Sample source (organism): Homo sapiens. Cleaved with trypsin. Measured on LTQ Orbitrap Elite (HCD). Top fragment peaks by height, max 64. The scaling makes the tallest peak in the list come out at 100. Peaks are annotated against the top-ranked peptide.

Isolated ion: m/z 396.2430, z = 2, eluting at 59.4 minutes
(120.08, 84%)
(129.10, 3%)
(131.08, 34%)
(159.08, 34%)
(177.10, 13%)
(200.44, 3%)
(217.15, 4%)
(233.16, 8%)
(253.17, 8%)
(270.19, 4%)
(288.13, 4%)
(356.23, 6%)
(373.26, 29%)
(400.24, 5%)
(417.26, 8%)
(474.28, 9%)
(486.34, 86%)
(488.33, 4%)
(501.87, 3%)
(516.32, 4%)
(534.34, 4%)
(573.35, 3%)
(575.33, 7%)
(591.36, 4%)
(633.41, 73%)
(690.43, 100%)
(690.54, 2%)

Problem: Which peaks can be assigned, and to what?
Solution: F immonium (120.08) | a2 (131.08) | b2 (159.08) | y2 (217.15) | IR internal (270.19) | b3-H2O (288.13) | y3-NH3 (356.23) | y3 (373.26) | FIR internal (417.26) | GFIR internal (474.28) | y4 (486.34) | b5 (575.33) | y5 (633.41) | y6 (690.43)

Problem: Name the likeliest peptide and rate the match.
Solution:
  TGFIRVV, very high

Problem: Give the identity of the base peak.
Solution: The peak at m/z 690.43 is the ion y6, which here means the last 6 residues (GFIRVV), charge 1+.

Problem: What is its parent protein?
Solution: Thrombospondin-1 (THBS1, P07996), residues 1118 to 1124.

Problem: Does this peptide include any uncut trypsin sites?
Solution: The chain stayed uncut after R5, which makes 1.

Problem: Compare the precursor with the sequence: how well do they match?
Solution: Theoretical m/z 396.2423; mass error +1.7 ppm.